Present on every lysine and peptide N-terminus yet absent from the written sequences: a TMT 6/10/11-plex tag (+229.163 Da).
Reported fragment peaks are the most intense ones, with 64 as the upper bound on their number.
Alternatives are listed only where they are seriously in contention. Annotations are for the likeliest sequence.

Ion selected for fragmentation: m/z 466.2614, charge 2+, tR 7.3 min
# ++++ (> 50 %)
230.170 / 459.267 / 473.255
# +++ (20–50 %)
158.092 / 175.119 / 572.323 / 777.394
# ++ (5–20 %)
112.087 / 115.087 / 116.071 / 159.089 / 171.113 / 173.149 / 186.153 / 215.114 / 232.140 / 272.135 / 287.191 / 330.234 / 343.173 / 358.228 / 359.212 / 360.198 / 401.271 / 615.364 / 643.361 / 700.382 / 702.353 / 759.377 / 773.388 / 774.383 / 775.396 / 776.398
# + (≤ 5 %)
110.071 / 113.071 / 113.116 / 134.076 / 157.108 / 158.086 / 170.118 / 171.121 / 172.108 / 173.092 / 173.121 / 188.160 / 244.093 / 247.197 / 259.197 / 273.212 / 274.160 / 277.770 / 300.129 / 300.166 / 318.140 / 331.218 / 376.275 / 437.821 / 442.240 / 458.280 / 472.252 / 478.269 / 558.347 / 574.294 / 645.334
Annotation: b3+ = 473.255 | y5+ = 459.267 | tag ion = 230.170 | y1+ = 175.119 | b4+ = 572.323 | y1-NH3+ = 158.092 | y3-NH3+ = 272.135 | R-NH3 immonium = 112.087 | y2-NH3+ = 215.114 | b5+ = 643.361 | b2+ = 358.228 | y4+ = 360.198 | y4-NH3+ = 343.173 | a2+ = 330.234 | b6+ = 700.382 | a5+ = 615.364 | y2+ = 232.140 | b1+ = 287.191 | internal VA = 171.113 | y6+ = 574.294 | a1+ = 259.197 | y1-H2O+ = 157.108 | y7+ = 645.334 | y5-NH3+ = 442.240
Top candidate: GADVAGGR
P(correct): 99%
Formula: C35[13C]4H67N12[15N]O13 | Error: -0.4 ppm | Intensity explained: 67% | Cleavages seen: 7 of 7 | Precursor neutral mass: 930.508 Da | Order not fixed by the main ion series: none

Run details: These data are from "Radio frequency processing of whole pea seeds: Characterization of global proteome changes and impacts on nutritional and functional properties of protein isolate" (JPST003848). The biological source of the sample is Lathyrus oleraceus subsp. oleraceus. Conditions of this sample: material: seed protein isolate. Digested with trypsin. Fragment spectra were generated by HCD and measured on Q Exactive.